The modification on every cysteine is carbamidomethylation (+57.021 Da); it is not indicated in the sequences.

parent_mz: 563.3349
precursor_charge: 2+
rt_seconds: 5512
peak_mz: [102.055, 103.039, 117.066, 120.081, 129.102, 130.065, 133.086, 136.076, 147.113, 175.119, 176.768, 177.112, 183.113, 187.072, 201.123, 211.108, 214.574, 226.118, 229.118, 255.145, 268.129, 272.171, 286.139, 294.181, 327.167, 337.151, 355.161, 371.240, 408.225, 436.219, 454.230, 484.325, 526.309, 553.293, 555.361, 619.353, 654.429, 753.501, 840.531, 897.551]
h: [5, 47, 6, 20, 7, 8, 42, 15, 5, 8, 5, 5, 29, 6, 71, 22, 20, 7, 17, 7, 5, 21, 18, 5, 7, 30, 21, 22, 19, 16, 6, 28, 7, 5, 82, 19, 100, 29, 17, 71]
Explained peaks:
m/z 102.055: a1
m/z 175.119: y1
m/z 201.123: a2
m/z 211.108: b2-H2O
m/z 229.118: b2
m/z 255.145: y2-NH3
m/z 268.129: b3-H2O
m/z 272.171: y2
m/z 286.139: b3
m/z 355.161: b4-H2O
m/z 371.240: y3
m/z 454.230: b5-H2O
m/z 484.325: y4
m/z 553.293: b6-H2O
m/z 555.361: y5
m/z 654.429: y6
m/z 753.501: y7
m/z 840.531: y8
m/z 897.551: y9
Candidate: EVGSVVAIVPR 0.99
Modified residues: none
Molecular formula: C50H88N14O15
Theoretical neutral mass: 1124.6554 Da
Error: -0.1 ppm
Bonds covered: 9 of 10
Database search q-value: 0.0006

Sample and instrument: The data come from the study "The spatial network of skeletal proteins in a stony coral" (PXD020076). The sample was taken from Stylophora pistillata. Conditions of this sample: material: skeleton (cleaned skeletal powder); treatment: BS3 cross-linking; extract: EDTA-soluble skeletal organic matrix. Protease used: trypsin. Mass spectrometer used: Q Exactive HF.